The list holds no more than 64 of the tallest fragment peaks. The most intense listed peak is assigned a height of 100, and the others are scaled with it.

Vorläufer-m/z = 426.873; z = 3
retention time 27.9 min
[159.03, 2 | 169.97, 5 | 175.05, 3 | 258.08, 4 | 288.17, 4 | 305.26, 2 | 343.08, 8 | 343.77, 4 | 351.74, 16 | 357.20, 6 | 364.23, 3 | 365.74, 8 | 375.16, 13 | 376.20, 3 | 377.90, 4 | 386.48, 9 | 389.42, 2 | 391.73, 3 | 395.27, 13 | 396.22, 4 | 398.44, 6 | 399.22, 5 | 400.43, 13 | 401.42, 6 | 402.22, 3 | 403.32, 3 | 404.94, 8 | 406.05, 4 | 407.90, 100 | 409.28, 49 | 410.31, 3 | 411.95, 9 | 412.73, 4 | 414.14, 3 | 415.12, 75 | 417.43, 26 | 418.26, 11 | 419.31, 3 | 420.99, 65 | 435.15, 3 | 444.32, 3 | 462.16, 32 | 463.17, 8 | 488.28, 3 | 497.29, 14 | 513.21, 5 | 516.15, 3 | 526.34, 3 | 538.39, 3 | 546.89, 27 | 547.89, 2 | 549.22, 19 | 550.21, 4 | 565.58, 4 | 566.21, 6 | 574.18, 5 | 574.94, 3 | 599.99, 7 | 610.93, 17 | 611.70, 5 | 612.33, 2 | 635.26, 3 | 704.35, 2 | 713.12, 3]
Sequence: WVHC[Carbamidomethyl]FSSSLR
Estimated confidence: 99%
Matched intensity: 39% | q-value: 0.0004 | Neutral mass: 1277.597 Da | Residues the ladder does not order: H3-F5
Peak assignments: 420.99 parent-H2O^3+, 409.28 b6^2+, 462.16 y4, 546.89 y9^2+, 549.22 y5, 497.29 y8^2+, 400.43 b6-H2O^2+, 375.16 y3, 395.27 a3, 463.17 y4 iso1, 258.08 a2, 288.17 y2, 550.21 y5 iso1, 175.05 y1, 376.20 y3 iso1

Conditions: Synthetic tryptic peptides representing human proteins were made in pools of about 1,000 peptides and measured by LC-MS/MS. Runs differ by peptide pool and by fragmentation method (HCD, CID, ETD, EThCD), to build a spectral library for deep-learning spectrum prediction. The sample: run type: standard; material: synthetic tryptic peptide pool. Fragmentation was carried out by CID, with Orbitrap Fusion ETD as the instrument. Fragment m/z values are accurate only to about 0.5. The sample consists of synthetic peptides.